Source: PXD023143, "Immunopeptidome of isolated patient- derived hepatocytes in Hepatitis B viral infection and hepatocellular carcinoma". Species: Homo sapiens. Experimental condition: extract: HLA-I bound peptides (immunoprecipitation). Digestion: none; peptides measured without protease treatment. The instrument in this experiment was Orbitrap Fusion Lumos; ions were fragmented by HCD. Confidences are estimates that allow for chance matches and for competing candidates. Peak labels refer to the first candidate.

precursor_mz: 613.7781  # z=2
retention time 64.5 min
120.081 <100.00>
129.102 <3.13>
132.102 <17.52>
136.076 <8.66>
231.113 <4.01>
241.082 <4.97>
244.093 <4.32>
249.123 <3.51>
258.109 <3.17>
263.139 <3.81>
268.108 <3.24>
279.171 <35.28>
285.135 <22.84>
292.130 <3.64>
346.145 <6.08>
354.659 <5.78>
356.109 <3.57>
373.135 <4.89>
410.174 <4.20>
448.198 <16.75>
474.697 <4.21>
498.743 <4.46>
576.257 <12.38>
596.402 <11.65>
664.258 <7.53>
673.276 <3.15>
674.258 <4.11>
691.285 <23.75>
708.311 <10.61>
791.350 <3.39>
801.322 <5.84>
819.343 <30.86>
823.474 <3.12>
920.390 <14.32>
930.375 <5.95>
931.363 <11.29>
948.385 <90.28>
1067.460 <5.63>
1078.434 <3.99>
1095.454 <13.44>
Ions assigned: y1 132.102, y2 279.171, b2 285.135, b3 448.198, b4 576.257, b5 691.285, b5^2+ 346.145, b6 819.343, b6^2+ 410.174, b7 948.385, b7^2+ 474.697, b8 1095.454, b5-18 673.276, b5-17 674.258, b7-18 930.375, b7-17 931.363, b8-17 1078.434, a6 791.350, a7 920.390, a8 1067.460, QD internal 244.093, QE internal 258.109, YQ internal 292.130, DQE internal 373.135, imm(F) 120.081, imm(Y) 136.076
Best match: FHYQDQEFL
Match confidence: 0.99
Chemical formula: C58H75N13O17; Calculated monoisotopic mass: 1225.5404 Da; Precursor error: +1.0 ppm; Intensity explained: 86%; Backbone bonds with an ion: 7 of 8; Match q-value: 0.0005; Protein match: Cytochrome P450 2B6 (CYP2B6, P20813); Position in protein: 188-196; Organism: Homo sapiens; Observed mass: 1225.542 Da